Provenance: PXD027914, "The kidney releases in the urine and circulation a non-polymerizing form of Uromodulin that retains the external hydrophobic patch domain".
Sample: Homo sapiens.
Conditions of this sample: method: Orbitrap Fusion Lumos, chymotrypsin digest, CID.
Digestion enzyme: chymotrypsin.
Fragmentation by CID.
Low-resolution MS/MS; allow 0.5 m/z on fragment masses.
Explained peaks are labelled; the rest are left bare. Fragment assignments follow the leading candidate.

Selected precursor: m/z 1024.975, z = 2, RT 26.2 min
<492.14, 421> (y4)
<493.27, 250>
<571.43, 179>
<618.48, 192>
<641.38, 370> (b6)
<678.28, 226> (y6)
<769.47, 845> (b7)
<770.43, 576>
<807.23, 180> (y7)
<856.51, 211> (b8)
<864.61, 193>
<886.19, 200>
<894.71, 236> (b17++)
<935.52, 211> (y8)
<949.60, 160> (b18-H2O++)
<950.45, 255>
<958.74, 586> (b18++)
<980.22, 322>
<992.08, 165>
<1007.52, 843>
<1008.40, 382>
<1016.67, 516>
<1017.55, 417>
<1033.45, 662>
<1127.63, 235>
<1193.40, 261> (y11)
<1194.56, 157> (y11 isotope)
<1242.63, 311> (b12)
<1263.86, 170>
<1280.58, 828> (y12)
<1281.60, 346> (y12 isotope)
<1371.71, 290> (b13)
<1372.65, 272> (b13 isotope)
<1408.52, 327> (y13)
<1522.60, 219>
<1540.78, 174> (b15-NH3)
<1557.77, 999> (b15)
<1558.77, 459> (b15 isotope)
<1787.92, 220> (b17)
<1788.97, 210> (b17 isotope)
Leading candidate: KVDNALQSGNSQESVTEQD - high
PTMs: none; Calculated mass: 2047.9294 Da; Bonds covered: 9 of 18; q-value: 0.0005; Specificity: one end was not made by the enzyme; Residues whose order the peaks leave open: K1-L6, G9-S11, S14-V15, T16-E17